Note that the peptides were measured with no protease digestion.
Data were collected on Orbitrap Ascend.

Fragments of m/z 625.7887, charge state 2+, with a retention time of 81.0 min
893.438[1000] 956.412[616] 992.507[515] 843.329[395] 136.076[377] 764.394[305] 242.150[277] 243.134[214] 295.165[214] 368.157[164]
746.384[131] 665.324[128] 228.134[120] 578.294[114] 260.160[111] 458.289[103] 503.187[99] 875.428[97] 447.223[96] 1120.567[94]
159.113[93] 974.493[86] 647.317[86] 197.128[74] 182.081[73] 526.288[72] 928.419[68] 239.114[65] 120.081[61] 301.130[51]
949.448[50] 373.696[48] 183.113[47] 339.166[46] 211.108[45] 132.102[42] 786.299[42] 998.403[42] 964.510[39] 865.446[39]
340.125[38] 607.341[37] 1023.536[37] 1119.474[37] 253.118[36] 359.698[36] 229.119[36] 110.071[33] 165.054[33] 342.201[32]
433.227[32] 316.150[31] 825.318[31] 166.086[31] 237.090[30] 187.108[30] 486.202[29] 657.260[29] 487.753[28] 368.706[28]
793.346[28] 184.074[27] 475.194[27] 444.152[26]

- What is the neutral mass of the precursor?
  Computed: 1249.563 Da. Method: (m/z − 1.00728) × 2.

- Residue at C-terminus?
  L/I = leucine or isoleucine.

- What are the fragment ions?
  893.438 (y8-H2O) | 956.412 (b9) | 843.329 (b8) | 136.076 (imm. Y) | 295.165 (y2) | 503.187 (b4) | 928.419 (a9) | 132.102 (y1) | 786.299 (b7) | 340.125 (b3) | 1119.474 (b10) | 110.071 (imm. H) | 825.318 (b8-H2O) | 657.260 (b6) | 475.194 (a4)

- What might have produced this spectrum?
  * SHDYPGEGIYL (confidence 99%)
Probable co-eluting peptide: THEPISVEVQL, charge 2, m/z 626.33; its peaks: 239.114 (b2) | 260.160 (y2) | 368.157 (b3) | 578.294 (b5) | 665.324 (b6) | 764.394 (b7) | 992.507 (b9) | 1120.567 (b10)